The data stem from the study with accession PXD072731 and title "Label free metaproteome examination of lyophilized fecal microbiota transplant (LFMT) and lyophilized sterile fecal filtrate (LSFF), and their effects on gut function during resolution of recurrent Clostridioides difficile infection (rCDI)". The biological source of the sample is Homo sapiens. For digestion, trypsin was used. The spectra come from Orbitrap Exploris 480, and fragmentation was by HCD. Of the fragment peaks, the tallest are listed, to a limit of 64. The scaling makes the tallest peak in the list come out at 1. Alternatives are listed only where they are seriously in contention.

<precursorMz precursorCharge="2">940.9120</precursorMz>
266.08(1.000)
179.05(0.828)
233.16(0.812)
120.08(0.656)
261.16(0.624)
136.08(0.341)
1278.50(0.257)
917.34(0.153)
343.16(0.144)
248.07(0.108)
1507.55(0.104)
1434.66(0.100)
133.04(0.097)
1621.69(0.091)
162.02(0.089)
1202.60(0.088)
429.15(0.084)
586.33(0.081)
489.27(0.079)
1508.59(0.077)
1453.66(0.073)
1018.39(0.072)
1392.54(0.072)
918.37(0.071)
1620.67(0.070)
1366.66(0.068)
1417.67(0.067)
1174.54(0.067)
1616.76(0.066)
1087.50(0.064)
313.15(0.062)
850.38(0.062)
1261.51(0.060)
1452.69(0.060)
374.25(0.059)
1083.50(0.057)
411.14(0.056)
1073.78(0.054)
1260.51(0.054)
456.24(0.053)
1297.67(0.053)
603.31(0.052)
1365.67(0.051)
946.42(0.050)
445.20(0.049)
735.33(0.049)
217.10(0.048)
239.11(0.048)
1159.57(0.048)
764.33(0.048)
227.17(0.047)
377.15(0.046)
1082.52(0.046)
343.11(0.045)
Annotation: 179.05 = y1+; 266.08 = y2+; 429.15 = y3+; 917.34 = y7+; 1018.39 = y8+; 1278.50 = y10+; 1392.54 = y11+; 1507.55 = y12+; 1620.67 = y13+; 261.16 = b2+; 374.25 = b3+; 489.27 = b4+; 603.31 = b5+; 1202.60 = b10+; 1365.67 = b11+; 1452.69 = b12+; 248.07 = y2-H2O+; 411.14 = y3-H2O+; 1260.51 = y10-H2O+; 1434.66 = b12-H2O+; 233.16 = a2+; 227.17 = int LL; 239.11 = int TH; 343.16 = int LDN; 456.24 = int LLDN; 120.08 = F immonium; 133.04 = C(cam) immonium; 136.08 = Y immonium; 1261.51 = y10-H2O+ isotope; 1621.69 = y13+ isotope
ID: FLLDNPYTHTYSYSC[Carbamidomethyl] (0.99)
Calculated mass: 1879.8087 Da
Error: +0.4 ppm
Matched intensity: 81%
Bond coverage: 11 of 14
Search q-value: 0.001
Observed mass: 1879.809 Da
Order not fixed by the main ion series: F1-L2, P6-Y7, H9-T10